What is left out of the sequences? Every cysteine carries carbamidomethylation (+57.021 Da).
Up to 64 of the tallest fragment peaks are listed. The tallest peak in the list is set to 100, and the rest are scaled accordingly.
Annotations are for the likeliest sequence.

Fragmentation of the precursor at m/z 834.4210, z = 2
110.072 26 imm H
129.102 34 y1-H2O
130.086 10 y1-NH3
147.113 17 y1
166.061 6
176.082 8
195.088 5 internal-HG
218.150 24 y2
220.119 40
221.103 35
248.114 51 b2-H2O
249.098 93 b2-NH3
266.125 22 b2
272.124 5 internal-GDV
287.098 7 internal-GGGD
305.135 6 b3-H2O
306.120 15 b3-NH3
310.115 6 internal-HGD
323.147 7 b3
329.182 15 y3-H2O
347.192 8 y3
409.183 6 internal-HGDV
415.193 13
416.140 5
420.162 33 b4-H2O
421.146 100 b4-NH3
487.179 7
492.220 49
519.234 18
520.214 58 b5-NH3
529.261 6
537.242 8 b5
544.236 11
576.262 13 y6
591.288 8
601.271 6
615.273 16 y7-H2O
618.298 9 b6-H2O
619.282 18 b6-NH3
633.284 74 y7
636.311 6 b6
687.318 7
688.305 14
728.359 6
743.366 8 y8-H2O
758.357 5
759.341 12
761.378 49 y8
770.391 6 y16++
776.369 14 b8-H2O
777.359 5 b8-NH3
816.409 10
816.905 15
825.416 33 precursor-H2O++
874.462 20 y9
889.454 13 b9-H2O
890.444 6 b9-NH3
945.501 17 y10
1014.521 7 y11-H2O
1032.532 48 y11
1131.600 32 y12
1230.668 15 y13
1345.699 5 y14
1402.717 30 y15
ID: QHGDVVSAIKGGGDEAK
Confidence: secure
Not ruled out: none
Error: -0.0 ppm | Share of listed intensity explained: 78% | Backbone bonds with an ion: 14 of 16 | Source protein: Na(+)/H(+) exchange regulatory cofactor NHE-RF1 (Nherf1, P70441) | Organism: Mus musculus | Order taken from the database: G12-D14

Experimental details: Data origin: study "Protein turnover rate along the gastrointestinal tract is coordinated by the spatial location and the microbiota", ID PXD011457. Derived from Mus musculus. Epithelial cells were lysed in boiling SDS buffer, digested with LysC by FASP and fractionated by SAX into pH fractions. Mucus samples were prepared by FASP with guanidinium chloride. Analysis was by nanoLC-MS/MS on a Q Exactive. Fragmentation | HCD.